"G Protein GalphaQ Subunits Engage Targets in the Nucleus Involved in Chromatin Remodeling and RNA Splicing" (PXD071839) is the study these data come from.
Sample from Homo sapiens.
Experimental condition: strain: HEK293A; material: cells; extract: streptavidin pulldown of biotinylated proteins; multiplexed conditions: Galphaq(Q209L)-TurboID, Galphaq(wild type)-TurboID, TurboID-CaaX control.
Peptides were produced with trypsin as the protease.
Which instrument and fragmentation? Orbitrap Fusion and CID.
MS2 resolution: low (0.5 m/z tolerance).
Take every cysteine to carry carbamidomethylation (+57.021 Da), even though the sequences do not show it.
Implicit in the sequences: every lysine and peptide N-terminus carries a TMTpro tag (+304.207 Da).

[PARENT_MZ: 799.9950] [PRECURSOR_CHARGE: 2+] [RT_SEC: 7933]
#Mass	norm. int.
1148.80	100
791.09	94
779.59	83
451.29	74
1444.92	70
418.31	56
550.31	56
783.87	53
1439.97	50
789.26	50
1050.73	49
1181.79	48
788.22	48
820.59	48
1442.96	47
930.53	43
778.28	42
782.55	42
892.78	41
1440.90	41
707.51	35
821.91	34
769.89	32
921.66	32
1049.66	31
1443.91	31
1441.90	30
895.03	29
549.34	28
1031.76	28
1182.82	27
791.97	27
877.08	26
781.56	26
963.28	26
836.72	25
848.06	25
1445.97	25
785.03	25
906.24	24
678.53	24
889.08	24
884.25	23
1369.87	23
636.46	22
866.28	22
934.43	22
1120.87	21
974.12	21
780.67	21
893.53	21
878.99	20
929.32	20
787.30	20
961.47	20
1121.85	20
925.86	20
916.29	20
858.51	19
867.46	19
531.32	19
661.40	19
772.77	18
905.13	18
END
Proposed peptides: {"LMSALTQVK": "99%"}
Formula: C59[13C]14H129N13[15N]4O19S
Theoretical neutral mass: 1597.9722 Da
Bonds covered: 8 of 8
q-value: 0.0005
Protein: Ras GTPase-activating protein nGAP (RASAL2, Q9UJF2)
Protein positions: 1099-1107
Species: Homo sapiens
Measured neutral mass: 1597.975 Da
Interpreted peaks:
b1: 418.31
y1: 451.29
b2-18: 531.32
b2: 549.34
b3: 636.46
y3: 678.53
b4: 707.51
y4: 779.59
y4 isotope: 780.67
precursor-18^2+: 791.09
b5: 820.59
y5: 892.78
b6: 921.66
b7-18: 1031.76
b7: 1049.66
y7: 1050.73
b8: 1148.80
y8: 1181.79
y8 isotope: 1182.82